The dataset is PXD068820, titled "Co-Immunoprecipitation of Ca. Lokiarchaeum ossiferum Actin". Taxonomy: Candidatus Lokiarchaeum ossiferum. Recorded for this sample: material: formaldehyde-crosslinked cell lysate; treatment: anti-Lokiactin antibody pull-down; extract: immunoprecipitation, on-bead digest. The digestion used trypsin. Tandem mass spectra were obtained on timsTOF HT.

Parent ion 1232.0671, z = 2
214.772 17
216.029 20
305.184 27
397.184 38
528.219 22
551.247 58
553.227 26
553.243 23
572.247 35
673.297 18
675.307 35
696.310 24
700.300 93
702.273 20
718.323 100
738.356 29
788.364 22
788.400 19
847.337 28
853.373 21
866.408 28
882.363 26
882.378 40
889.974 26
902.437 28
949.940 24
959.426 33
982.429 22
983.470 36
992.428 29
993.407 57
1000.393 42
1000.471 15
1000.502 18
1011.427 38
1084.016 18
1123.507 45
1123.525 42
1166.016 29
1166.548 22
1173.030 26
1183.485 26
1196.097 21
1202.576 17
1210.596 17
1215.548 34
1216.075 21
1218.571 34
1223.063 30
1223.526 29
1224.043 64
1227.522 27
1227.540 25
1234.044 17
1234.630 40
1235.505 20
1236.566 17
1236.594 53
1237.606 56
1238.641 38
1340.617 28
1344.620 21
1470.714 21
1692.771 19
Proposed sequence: EQQNAFYEILN(-17.03)MPNLNEEQR (prob. 0.30) / EQQNAFYEILNMPN(-17.03)LNEEQR (prob. 0.05)
Precursor neutral mass: 2462.120 Da
Ions assigned for the leading candidate: b5-H2O 553.243; y5 675.307; b6-H2O 700.300; b6 718.323; y6 788.400; y7 902.437; b8-H2O 992.428; b8-NH3 993.407; b9 1123.507; b10-H2O 1218.571; precursor-H2O²⁺ 1223.063; y10 1227.540; b10 1236.594; b10 iso1 1237.606; y11 1340.617